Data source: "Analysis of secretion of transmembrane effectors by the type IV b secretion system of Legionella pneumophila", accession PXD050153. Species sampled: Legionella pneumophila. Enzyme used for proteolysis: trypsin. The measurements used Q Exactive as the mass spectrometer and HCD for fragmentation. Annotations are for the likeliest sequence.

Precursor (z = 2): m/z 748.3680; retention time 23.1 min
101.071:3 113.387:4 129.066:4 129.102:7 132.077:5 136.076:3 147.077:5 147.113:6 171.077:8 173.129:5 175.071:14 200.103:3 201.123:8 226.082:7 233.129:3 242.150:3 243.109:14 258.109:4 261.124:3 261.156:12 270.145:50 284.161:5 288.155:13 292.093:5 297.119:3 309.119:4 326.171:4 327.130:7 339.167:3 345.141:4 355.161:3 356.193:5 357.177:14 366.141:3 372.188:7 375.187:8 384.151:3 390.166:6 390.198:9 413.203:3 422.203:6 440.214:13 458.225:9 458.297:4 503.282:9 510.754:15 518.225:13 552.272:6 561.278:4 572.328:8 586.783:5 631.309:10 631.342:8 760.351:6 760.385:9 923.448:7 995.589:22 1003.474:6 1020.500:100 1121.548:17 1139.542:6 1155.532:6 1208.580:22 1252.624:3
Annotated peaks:
147.113 y1
261.156 y2
390.198 y3
503.282 y4
631.342 y5
760.385 y6
923.448 y7
1020.500 y8
510.754 y8(2+)
1121.548 y9
561.278 y9(2+)
1208.580 y10
175.071 b2
288.155 b3
375.187 b4
129.102 y1-H2O
372.188 y3-H2O
1003.474 y8-NH3
552.272 y9-H2O(2+)
270.145 b3-H2O
357.177 b4-H2O
458.225 b5-H2O
147.077 a2
173.129 internal SL-CO
201.123 internal SL
233.129 internal PY-CO
242.150 internal QI
258.109 internal EQ
261.124 internal PY
390.166 internal PYE
518.225 internal PYEQ
631.309 internal PYEQI
760.351 internal PYEQIE
101.071 Imm-Q
136.076 Imm-Y
Potential peptides:
* SSLSTPYEQIENK (99%)
Elemental formula: C64H102N16O25
Calculated monoisotopic mass: 1494.7202 Da
Mass error: +0.8 ppm
Matched intensity: 71%
Backbone bonds with an ion: 11 of 12
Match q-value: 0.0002
Observed mass: 1494.721 Da
Order not shown by the fragments: none